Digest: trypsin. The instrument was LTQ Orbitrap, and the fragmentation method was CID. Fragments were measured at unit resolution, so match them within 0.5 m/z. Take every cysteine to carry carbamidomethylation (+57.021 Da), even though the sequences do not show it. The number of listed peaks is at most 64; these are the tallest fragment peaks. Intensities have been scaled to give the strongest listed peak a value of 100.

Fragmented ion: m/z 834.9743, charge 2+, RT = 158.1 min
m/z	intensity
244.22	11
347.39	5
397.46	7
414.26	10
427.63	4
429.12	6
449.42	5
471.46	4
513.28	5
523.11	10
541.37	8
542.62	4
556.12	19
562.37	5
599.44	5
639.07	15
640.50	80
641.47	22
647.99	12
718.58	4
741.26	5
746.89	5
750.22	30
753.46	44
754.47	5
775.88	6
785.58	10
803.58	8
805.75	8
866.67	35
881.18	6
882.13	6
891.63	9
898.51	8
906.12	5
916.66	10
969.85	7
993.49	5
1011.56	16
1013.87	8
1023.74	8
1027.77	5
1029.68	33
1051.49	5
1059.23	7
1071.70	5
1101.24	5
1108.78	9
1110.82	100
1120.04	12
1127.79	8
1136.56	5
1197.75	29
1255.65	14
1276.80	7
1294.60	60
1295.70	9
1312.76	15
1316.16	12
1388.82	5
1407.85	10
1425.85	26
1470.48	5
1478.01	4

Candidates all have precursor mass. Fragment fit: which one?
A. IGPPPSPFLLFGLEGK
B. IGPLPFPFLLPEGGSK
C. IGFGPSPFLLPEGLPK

Option C: IGFGPSPFLLPEGLPK.

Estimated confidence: 0.99
Peak labels: 244.22 [y2] | 347.39 [a4] | 414.26 [y4] | 541.37 [b6-H2O] | 556.12 [y10++] | 599.44 [y11++] | 639.07 [y12-H2O++] | 640.50 [y6] | 641.47 [y6 iso1] | 647.99 [y12++] | 750.22 [y14++] | 753.46 [y7] | 754.47 [y7 iso1] | 785.58 [b8-H2O] | 803.58 [b8] | 866.67 [y8] | 898.51 [b9-H2O] | 916.66 [b9] | 1011.56 [b10-H2O] | 1013.87 [y9] | 1029.68 [b10] | 1108.78 [b11-H2O] | 1110.82 [y10] | 1197.75 [y11] | 1255.65 [b12] | 1276.80 [y12-H2O] | 1294.60 [y12] | 1295.70 [y12 iso1] | 1312.76 [b13] | 1407.85 [b14-H2O] | 1425.85 [b14]